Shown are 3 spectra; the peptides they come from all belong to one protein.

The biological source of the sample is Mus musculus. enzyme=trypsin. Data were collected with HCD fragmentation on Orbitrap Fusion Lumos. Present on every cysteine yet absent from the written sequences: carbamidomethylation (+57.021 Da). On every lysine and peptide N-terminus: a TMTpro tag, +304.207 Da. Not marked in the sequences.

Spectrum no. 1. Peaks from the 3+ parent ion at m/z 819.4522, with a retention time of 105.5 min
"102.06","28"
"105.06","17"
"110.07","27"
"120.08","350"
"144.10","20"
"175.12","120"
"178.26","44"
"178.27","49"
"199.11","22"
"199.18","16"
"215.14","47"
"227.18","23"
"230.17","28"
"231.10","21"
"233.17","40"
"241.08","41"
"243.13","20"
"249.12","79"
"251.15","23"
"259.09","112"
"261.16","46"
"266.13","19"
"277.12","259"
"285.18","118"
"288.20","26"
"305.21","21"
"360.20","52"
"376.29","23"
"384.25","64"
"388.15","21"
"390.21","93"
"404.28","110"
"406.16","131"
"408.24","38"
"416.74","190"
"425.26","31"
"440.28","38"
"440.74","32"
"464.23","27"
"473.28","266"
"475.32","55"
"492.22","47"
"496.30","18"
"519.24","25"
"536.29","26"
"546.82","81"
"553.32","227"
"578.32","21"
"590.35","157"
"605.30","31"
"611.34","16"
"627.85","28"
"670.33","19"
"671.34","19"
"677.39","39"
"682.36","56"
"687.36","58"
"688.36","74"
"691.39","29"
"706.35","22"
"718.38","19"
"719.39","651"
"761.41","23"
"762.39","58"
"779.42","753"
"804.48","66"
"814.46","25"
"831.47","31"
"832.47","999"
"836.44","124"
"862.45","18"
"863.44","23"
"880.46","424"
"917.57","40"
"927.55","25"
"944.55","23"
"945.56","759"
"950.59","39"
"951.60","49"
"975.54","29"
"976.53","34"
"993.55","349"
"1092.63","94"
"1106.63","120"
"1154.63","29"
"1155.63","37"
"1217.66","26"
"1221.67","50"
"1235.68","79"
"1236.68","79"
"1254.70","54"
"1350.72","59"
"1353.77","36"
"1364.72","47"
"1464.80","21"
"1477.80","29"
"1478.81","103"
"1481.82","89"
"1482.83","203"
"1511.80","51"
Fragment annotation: 102.06 = imm(E) | 110.07 = imm(H) | 120.08 = imm(F) | 175.12 = y1 | 199.11 = internal TP | 199.18 = internal LL-CO | 215.14 = internal LT | 227.18 = internal LL | 231.10 = internal EE-CO | 233.17 = internal LF-CO | 241.08 = internal EE-H2O | 243.13 = internal EL | 249.12 = internal FE-CO | 251.15 = internal HI | 259.09 = internal EE | 261.16 = internal LF | 266.13 = internal GAH | 277.12 = internal FE | 288.20 = y2 | 305.21 = intact tag | 376.29 = a1 | 388.15 = internal FEE-H2O | 390.21 = y7 2+ | 404.28 = b1 | 406.16 = internal FEE | 408.24 = y3-NH3 | 425.26 = y3 | 440.74 = y8 2+ | 475.32 = b2 | 492.22 = internal PEGAH | 496.30 = y4 | 519.24 = internal LFEE | 536.29 = y5-NH3 | 553.32 = y5 | 590.35 = b3 | 605.30 = internal PEGAHI | 682.36 = y6 | 691.39 = a4 | 719.39 = b4 | 761.41 = y7-H2O | 762.39 = y7-NH3 | 779.42 = y7 | 804.48 = a5 | 814.46 = b5-H2O | 832.47 = b5 | 862.45 = y8-H2O | 863.44 = y8-NH3 | 880.46 = y8 | 917.57 = a6 | 927.55 = b6-H2O | 945.56 = b6 | 975.54 = y9-H2O | 993.55 = y9 | 1092.63 = b7 | 1106.63 = y10 | 1217.66 = y11-H2O | 1221.67 = b8 | 1235.68 = y11 | 1236.68 = y11 isotope | 1350.72 = b9 | 1364.72 = y12 | 1511.80 = y13
Candidate: VADELLFEELLTPEGAHIR [0.99]

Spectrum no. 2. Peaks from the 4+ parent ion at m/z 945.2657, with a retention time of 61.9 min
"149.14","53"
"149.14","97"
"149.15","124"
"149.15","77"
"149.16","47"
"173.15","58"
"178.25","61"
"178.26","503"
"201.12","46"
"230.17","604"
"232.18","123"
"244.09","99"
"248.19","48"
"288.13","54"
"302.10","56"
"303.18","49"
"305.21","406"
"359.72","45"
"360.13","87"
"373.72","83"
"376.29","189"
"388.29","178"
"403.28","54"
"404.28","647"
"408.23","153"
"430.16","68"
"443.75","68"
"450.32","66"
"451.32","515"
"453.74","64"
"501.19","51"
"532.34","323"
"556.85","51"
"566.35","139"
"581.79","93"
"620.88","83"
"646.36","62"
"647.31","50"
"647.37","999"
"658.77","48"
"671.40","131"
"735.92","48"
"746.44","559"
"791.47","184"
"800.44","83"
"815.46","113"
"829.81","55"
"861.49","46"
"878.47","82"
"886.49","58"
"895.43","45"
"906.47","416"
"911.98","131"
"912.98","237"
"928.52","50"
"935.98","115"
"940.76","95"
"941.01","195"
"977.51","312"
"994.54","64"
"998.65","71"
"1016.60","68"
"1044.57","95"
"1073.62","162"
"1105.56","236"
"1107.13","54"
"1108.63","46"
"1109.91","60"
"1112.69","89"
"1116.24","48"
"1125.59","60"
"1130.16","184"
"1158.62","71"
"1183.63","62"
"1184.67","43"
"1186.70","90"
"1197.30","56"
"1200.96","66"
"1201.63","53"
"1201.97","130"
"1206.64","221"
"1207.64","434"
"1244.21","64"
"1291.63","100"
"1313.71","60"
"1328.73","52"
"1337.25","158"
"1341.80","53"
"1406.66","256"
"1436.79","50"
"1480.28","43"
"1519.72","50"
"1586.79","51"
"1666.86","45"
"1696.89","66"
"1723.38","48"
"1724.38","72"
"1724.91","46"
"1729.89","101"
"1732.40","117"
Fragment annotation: 244.09 = internal QD | 302.10 = internal GED | 305.21 = intact tag | 360.13 = internal CAQ | 376.29 = a1 | 404.28 = b1 | 430.16 = internal QGED | 451.32 = y1 | 532.34 = b2 | 556.85 = y4 2+ | 566.35 = y2 | 620.88 = y5 2+ | 647.37 = b3 | 671.40 = y6 2+ | 735.92 = y7 2+ | 746.44 = b4 | 791.47 = y12 3+ | 800.44 = y8 2+ | 829.81 = y13 3+ | 878.47 = a5 | 906.47 = b5 | 940.76 = p-H2O 4+ | 941.01 = p-NH3 4+ | 977.51 = b6 | 998.65 = y3 | 1016.60 = y9 2+ | 1044.57 = y19 3+ | 1073.62 = y10 2+ | 1105.56 = b7 | 1109.91 = b21 3+ | 1112.69 = y4 | 1125.59 = y21 3+ | 1130.16 = y11 2+ | 1186.70 = y12 2+ | 1244.21 = y13 2+ | 1291.63 = b9 | 1328.73 = y15-NH3 2+ | 1337.25 = y15 2+ | 1341.80 = y6 | 1406.66 = b10 | 1436.79 = y17 2+
Candidate: VQDVCAQGEDILNKEETQNKDK [0.99]

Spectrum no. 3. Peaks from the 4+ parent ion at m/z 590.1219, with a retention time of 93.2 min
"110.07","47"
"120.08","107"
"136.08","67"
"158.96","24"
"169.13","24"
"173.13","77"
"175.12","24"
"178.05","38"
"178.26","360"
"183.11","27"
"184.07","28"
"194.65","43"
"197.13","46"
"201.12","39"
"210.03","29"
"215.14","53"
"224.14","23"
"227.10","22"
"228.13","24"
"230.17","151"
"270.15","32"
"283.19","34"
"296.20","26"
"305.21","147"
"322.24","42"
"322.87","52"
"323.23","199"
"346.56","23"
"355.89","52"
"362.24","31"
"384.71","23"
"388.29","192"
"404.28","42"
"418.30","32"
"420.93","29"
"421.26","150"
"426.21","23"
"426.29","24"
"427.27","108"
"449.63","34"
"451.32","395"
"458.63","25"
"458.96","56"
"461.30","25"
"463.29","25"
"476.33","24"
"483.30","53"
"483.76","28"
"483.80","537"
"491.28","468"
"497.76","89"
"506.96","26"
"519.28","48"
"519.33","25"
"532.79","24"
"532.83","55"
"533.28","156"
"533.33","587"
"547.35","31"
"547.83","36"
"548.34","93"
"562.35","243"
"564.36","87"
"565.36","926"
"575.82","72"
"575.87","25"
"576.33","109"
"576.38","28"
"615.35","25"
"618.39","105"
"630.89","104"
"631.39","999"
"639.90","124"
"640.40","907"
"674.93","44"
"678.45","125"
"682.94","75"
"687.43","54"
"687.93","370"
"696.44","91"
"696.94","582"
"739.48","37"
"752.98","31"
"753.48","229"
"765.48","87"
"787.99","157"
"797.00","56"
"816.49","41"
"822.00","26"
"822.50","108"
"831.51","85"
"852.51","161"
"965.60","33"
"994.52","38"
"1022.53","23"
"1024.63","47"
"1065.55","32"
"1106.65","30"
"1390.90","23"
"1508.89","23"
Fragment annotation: 173.13 = internal LS-CO | 183.11 = internal LS-H2O | 197.13 = internal LT-H2O | 201.12 = internal LS | 215.14 = internal LT | 228.13 = internal IN | 283.19 = y2 2+ | 305.21 = intact tag | 426.29 = b2 2+ | 451.32 = y1 | 483.30 = y6 2+ | 483.80 = b3 2+ | 533.33 = b4 2+ | 548.34 = y2-NH3 | 565.36 = y2 | 631.39 = b6-H2O 2+ | 640.40 = b6 2+ | 678.45 = y3 | 687.43 = y10-H2O 2+ | 687.93 = b7-H2O 2+ | 696.44 = y10 2+ | 696.94 = b7 2+ | 753.48 = b8 2+ | 765.48 = y4 | 787.99 = b9-H2O 2+ | 797.00 = b9 2+ | 831.51 = b10-H2O 2+ | 852.51 = y5 | 965.60 = y6
Candidate: KNDVLTLLSSINK [0.99]

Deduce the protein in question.
Spectrin alpha chain, erythrocytic 1 (Spta1, P08032).